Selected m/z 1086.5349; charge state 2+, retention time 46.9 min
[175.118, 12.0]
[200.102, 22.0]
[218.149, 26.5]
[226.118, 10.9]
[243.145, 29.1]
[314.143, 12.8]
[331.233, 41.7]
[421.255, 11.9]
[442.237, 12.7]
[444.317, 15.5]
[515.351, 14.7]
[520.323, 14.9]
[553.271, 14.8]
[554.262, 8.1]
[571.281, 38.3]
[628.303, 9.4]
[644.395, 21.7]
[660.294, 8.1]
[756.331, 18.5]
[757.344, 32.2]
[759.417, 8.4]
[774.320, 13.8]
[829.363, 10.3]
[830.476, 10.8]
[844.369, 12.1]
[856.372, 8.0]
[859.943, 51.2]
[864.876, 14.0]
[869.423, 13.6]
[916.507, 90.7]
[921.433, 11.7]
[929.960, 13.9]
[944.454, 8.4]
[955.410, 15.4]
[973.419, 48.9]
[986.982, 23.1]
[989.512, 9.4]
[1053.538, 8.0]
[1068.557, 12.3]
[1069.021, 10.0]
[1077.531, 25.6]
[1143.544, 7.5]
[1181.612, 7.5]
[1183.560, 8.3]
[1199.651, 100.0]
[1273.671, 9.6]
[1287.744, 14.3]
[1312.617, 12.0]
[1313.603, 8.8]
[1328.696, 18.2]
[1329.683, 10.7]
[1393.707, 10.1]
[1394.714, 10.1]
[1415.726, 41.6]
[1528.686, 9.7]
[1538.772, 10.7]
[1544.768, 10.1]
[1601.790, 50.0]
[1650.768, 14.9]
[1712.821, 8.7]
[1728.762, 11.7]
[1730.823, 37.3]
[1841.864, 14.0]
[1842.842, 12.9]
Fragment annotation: 218.15 -> y2 +AK, 331.23 -> y3 +L, 444.32 -> y4 +I, 515.35 -> y5 +A, 644.40 -> y6 +E, 759.42 -> y7 +D, 989.51 -> y9 +ET, 1199.65 -> y11 +PL, 1328.70 -> y12 +E, 1415.73 -> y13 +S, 1544.77 -> y14 +E, 1601.79 -> y15 +G, 1730.82 -> y16 +E, 929.96 -> y17++ +K, 986.98 -> y18++ +N, 200.10 -> b2 +AQ, 314.14 -> b3 +N, 442.24 -> b4 +K, 571.28 -> b5 +E, 628.30 -> b6 +G, 757.34 -> b7 +E, 844.37 -> b8 +S, 973.42 -> b9 +E, 1183.56 -> b11 +PL, 1312.62 -> b12 +E, 1528.69 -> b14 +TD, 829.36 -> b15++ +E, 1728.76 -> b16 +A, 864.88 -> b16++, 1841.86 -> b17 +I, 921.43 -> b17++, 1712.82 -> y16-H2O, 553.27 -> b5-H2O, 554.26 -> b5-NH3, 955.41 -> b9-H2O, 756.33 -> b14-NH3++, 856.37 -> b16-NH3++, 1077.53 -> parent-H2O++, 243.15 -> int(NK)
Call: AQNKEGESEPLETDEAILAK - confident
Modifications: none; Calculated monoisotopic mass: 2171.0594 Da; Precursor error: -1.9 ppm; Matched intensity: 68%; Observed mass: 2171.055 Da

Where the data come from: Organism: Nasonia vitripennis. The protease here was trypsin. Acquisition instrument: Q Exactive HF.